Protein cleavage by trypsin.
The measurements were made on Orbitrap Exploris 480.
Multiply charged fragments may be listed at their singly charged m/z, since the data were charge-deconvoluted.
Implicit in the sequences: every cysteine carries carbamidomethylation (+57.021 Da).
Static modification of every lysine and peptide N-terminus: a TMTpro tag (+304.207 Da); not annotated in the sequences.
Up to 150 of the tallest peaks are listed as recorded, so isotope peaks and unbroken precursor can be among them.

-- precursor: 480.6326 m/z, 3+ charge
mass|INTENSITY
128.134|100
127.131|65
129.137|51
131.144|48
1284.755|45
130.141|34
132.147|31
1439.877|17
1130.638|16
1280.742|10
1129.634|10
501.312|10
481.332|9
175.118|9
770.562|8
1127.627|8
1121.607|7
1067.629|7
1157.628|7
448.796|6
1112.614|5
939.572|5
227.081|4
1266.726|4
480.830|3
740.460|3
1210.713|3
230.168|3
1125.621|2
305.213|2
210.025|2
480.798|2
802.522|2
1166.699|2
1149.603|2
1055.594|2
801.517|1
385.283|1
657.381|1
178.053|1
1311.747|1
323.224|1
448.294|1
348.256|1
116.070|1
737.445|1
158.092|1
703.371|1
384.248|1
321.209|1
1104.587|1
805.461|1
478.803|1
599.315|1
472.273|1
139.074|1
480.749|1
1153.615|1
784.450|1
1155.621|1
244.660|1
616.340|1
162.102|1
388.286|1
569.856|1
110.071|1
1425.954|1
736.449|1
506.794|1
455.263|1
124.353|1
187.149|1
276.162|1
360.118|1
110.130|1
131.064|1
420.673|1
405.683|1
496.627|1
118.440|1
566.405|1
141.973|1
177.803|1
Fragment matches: y1 at 175.118, y4 at 501.312, y5 at 616.340, y6 at 703.371, b3 at 939.572, b4 at 1067.629, b5 at 1166.699, y1-17 at 158.092, y5-17 at 599.315, parent at 1439.877, cleaved tag at 305.213, tag reporter at 127.131, tag reporter at 128.134, tag reporter at 129.137, tag reporter at 130.141, tag reporter at 131.144, tag reporter at 132.147
Call: KSDQVVR
Reliability: firm
Other contenders: n/a
PTMs: only the fixed ones | Bonds covered: 6 of 6 | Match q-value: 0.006 | Observed mass: 1438.876 Da